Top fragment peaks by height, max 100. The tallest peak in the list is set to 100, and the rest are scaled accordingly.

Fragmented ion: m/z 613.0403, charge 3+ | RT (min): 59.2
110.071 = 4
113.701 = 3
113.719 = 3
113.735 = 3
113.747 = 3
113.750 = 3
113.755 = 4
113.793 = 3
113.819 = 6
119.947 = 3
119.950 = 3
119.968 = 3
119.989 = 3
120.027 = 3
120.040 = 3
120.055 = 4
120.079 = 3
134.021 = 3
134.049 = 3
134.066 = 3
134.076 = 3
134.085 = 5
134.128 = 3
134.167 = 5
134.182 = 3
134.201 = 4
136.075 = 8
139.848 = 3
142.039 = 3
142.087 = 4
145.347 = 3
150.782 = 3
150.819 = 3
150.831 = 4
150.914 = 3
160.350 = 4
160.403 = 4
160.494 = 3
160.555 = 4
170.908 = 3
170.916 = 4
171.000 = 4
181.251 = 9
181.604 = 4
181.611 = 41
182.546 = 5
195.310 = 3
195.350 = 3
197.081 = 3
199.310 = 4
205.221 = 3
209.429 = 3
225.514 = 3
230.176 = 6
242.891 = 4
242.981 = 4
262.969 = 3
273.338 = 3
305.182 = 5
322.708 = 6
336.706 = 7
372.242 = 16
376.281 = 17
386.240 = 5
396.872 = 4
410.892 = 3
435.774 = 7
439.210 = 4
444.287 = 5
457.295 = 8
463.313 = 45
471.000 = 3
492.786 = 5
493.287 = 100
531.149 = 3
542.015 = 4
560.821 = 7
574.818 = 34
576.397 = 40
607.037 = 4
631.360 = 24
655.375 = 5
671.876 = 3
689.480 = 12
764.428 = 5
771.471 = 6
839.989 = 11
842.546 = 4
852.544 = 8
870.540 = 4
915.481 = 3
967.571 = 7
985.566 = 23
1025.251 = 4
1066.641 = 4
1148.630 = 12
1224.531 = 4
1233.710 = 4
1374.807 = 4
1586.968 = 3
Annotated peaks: [(376.281, "y1 +K(tmt)"), (463.313, "y2 +S"), (576.397, "y3 +I"), (689.480, "y4 +L"), (852.544, "y5 +Y"), (967.571, "y6 +D"), (1066.641, "y7 +V"), (336.706, "b4^2"), (771.471, "b5 +V"), (386.240, "b5^2"), (870.540, "b6 +V"), (435.774, "b6^2"), (985.566, "b7 +D"), (493.287, "b7^2"), (1148.630, "b8 +Y"), (574.818, "b8^2"), (631.360, "b9^2 +L"), (1374.807, "b10 +I"), (655.375, "b4-NH3"), (842.546, "a6"), (607.037, "precursor-H2O^3"), (136.075, "immonium Y")]
Top hit: (tmt)-RAQSVVDYLISK(tmt)
Est. probability: 0.99
Lower-ranked matches: none in contention
Mods: a TMT 6/10/11-plex tag on the N-terminus and a TMT 6/10/11-plex tag on K12; Formula: C77[13C]8H143N19[15N]2O23; Theoretical neutral mass: 1836.0875 Da; Error: +6.3 ppm; Backbone bonds with an ion: 8 of 11; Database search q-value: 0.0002; Taxon: Escherichia coli; Order taken from the database: R1-S4

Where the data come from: The sample comes from Escherichia coli. Conditions of this sample: strain: DH5-alpha; material: cell lysate digest; medium: LB broth. Enzyme used for proteolysis: trypsin. Mass spectrometer Orbitrap Fusion, fragmentation HCD.